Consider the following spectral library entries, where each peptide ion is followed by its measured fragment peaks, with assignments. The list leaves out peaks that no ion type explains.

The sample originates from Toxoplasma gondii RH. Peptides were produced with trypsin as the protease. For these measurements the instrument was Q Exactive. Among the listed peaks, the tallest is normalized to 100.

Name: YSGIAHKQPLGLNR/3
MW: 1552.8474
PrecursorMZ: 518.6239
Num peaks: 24
110.072 28 imm. H
136.076 100 imm. Y
175.119 14 y1
181.110 4 AH-CO internal
209.105 9 AH internal
223.108 21 a2
251.103 5 b2
258.144 4 SGI internal
266.161 9 HK internal
290.115 6 b3-H2O
337.198 3 AHK internal
379.209 3 GIAH internal
459.268 20 y4
465.259 5 AHKQ internal
531.811 5 y9++
567.331 3 y10++
572.352 6 y5
652.385 8 y12++
669.405 42 y6
695.902 11 y13++
780.438 8 y7-NH3
797.466 19 y7
925.560 18 y8
1062.620 5 y9
How sure: 99%